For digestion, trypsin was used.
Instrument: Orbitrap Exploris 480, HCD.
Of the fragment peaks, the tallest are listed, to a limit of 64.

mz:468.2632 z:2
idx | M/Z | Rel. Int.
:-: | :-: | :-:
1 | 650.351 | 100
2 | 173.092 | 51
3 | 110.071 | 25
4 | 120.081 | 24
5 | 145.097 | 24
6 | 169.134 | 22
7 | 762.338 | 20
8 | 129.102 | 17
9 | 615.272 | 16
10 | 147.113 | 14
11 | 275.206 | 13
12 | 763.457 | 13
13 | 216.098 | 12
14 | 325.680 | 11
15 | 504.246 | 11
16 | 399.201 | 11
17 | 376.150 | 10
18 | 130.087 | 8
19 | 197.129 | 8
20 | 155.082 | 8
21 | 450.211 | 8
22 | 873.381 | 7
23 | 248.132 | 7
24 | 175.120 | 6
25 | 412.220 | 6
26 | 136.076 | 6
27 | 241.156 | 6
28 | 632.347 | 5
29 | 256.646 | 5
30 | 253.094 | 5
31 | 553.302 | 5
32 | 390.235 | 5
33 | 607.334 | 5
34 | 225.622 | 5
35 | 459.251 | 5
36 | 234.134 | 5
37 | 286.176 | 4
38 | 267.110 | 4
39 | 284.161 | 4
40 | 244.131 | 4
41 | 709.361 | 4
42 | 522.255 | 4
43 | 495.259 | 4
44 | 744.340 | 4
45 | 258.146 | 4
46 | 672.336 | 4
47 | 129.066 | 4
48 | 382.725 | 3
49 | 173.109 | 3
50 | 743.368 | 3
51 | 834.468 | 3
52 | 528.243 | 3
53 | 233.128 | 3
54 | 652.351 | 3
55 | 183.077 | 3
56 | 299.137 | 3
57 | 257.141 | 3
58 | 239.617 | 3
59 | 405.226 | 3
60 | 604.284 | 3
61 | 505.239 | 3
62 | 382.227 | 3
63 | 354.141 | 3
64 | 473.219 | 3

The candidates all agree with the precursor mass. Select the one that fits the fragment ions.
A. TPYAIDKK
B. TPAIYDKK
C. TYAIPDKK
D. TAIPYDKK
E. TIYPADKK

Option D.

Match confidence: near certain
Fragment annotation:
147.113  y1 +K
275.206  y2 +K
390.235  y3 +D
553.302  y4 +Y
650.351  y5 +P
325.680  y5++
382.227  y6++ +I
834.468  y7 +A
173.092  b2 +TA
286.176  b3 +I
129.102  y1-H2O
130.087  y1-NH3
632.347  y5-H2O
155.082  b2-H2O
145.097  a2
244.131  internal DK
376.150  internal PYD
504.246  internal PYDK
136.076  imm. Y